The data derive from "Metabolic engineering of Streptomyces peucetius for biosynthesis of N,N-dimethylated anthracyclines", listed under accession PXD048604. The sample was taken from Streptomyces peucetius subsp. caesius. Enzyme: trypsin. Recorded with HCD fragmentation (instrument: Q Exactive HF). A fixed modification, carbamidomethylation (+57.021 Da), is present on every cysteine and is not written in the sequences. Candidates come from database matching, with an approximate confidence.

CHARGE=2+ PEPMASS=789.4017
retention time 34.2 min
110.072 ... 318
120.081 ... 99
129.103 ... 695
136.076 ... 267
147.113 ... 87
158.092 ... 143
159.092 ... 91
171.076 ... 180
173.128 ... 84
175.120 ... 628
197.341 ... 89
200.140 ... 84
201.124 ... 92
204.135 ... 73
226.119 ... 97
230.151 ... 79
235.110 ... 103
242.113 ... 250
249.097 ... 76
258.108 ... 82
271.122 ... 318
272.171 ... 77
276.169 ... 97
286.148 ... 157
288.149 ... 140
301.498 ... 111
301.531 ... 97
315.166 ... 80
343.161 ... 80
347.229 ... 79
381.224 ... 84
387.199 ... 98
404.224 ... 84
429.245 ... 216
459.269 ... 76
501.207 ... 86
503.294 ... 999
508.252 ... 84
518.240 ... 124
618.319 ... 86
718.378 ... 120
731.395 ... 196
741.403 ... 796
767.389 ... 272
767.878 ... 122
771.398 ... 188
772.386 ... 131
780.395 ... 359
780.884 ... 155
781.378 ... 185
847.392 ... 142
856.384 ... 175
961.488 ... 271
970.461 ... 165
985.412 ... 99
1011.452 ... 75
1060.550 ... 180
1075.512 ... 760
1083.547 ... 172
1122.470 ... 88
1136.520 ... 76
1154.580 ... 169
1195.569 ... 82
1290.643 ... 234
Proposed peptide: MRTEVTEIDVTGAR
Certainty: confident
Modifications: none; Molecular formula: C64H112N20O24S; Precursor mass error: +0.6 ppm; Share of listed intensity explained: 44%; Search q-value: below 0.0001; Residues the ladder does not order: M1-R2, T3-E4, T6-E7, T11-A13
Marked peaks: y1-NH3 158.092, internal VT-CO 173.128, y1 175.120, internal VT 201.124, b2-NH3 271.122, y3-NH3 286.148, b2 288.149, y4-NH3 387.199, y4 404.224, b4-NH3 501.207, y5 503.294, b4 518.240, y6 618.319, y7 731.395, precursor-H2O^2+ 780.395, precursor-NH3^2+ 780.884, b7 847.392, y9 961.488, y10 1060.550, b9 1075.512, y12 1290.643